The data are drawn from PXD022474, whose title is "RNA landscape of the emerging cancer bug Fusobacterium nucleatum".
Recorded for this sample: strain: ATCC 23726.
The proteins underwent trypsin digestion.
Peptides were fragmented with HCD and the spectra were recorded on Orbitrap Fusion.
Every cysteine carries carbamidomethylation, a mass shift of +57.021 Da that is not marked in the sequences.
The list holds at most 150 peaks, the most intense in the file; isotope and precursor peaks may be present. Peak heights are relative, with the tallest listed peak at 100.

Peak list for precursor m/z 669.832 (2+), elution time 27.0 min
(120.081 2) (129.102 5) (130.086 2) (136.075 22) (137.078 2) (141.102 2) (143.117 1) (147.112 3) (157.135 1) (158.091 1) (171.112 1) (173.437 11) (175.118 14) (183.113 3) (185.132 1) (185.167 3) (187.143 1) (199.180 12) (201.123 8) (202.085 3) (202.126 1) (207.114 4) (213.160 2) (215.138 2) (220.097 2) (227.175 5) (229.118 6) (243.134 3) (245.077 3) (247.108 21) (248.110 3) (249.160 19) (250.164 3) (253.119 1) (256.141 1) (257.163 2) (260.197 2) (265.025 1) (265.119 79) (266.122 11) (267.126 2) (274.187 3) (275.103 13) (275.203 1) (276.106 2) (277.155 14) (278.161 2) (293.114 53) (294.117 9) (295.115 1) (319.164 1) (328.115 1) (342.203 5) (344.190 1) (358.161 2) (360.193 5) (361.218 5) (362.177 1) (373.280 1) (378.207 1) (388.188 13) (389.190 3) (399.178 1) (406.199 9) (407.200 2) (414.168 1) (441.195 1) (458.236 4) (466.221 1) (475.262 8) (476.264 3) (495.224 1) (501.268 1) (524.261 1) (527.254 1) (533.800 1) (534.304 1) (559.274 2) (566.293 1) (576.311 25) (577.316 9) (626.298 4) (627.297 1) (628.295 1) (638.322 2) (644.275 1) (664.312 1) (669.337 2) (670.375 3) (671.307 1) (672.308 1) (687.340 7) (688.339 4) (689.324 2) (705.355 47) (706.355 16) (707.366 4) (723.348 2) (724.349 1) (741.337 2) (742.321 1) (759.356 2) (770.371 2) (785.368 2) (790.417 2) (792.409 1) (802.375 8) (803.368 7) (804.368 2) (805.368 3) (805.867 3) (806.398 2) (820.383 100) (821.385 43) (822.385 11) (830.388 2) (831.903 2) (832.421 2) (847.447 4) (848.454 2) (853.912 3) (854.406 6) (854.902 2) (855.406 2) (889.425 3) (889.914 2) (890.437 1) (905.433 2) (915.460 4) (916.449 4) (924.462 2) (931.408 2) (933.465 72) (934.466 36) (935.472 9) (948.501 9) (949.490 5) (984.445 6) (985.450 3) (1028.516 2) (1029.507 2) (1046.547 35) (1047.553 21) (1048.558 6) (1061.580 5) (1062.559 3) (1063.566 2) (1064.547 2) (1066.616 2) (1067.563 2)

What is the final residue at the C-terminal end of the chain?
R = arginine.

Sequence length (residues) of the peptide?
Its length is 11 residues.

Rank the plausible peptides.
EYLLDETNSVR
Confidence: very strong

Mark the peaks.
  175.118 y1
  274.187 y2
  361.218 y3
  475.262 y4
  576.311 y5
  705.355 y6
  820.383 y7
  933.465 y8
  1046.547 y9
  293.114 b2
  406.199 b3
  158.091 y1-NH3
  257.163 y2-NH3
  344.190 y3-NH3
  458.236 y4-NH3
  687.340 y6-H2O
  802.375 y7-H2O
  915.460 y8-H2O
  916.449 y8-NH3
  1029.507 y9-NH3
  275.103 b2-H2O
  388.188 b3-H2O
  501.268 b4-H2O
  265.119 a2
  378.207 a3
  199.180 int. LL-CO
  201.123 int. LD-CO
  227.175 int. LL
  229.118 int. LD
  245.077 int. DE
  342.203 int. LLD
  358.161 int. LDE
  136.075 immonium Y
  137.078 immonium Y 13C
  202.126 int. LD-CO 13C
  266.122 a2 13C
  267.126 a2 13C2
  276.106 b2-H2O 13C
  294.117 b2 13C
  389.190 b3-H2O 13C
  407.200 b3 13C
  476.264 y4 13C
  577.316 y5 13C
  688.339 y6-H2O 13C
  706.355 y6 13C
  821.385 y7 13C
  822.385 y7 13C2
  934.466 y8 13C
  935.472 y8 13C2
  1047.553 y9 13C
  1048.558 y9 13C2
Probably mixed in: IYITGSNSEIIK, 2+, precursor 669.37. Ions: y1 147.112, y2 260.197, b2 277.155, y3 373.280, y8 847.447, y9 948.501, y10 1061.580